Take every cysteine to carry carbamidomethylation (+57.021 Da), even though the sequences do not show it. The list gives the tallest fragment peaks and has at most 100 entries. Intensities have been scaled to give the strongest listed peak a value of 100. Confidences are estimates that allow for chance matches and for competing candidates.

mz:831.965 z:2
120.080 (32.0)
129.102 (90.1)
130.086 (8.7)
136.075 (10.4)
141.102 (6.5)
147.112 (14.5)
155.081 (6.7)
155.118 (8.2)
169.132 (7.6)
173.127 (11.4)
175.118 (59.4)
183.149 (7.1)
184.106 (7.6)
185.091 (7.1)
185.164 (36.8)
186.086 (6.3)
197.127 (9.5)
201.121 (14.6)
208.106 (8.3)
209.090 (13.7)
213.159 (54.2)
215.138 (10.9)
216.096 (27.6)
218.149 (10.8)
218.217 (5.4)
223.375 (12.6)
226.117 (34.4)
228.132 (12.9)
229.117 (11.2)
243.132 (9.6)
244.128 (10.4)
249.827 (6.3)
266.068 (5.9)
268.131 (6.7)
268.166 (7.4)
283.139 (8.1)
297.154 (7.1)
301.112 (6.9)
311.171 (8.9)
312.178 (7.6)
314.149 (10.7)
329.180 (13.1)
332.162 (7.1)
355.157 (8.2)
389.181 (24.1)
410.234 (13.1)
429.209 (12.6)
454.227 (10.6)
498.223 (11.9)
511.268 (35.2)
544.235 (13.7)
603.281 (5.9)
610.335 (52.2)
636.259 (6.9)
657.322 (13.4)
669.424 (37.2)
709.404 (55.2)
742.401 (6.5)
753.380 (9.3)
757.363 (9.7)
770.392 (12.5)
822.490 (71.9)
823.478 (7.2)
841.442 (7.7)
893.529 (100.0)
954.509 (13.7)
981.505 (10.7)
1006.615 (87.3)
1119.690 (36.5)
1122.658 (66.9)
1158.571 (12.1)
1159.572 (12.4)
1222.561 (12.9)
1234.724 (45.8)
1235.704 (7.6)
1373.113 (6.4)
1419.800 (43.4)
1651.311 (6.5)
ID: DKGQDLLALVVAQHR (confidence 99%)
Calculated mass: 1661.9213 Da | Matched intensity: 56% | Bonds covered: 11 of 14 | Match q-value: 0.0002 | Protein: Chromodomain-helicase-DNA-binding protein 1-like (Chd1l, Q9CXF7) | Protein's organism: Mus musculus | Stretches of unproven order: D1-K2, G3-Q4, A12-Q13
Annotated peaks:
y1 175.118
internal LV-CO 185.164
internal GQ 186.086
internal DL-CO 201.121
internal LV 213.159
b2-H2O 226.117
internal DL 229.117
b2 244.128
b3-H2O 283.139
internal GQD 301.112
y2 312.178
b4 429.209
y4 511.268
b5 544.235
y5 610.335
b6 657.322
y6 709.404
a7 742.401
b7-NH3 753.380
b7 770.392
y7 822.490
b8 841.442
y8 893.529
b9 954.509
y9 1006.615
y10 1119.690
y11 1234.724
y13 1419.800

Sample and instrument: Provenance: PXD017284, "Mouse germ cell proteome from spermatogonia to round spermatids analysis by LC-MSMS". Origin (species): Mus musculus. Conditions of this sample: material: male germ cells; fraction: fraction 4. Digest: trypsin. Instrument = Q Exactive HF; fragmentation = HCD.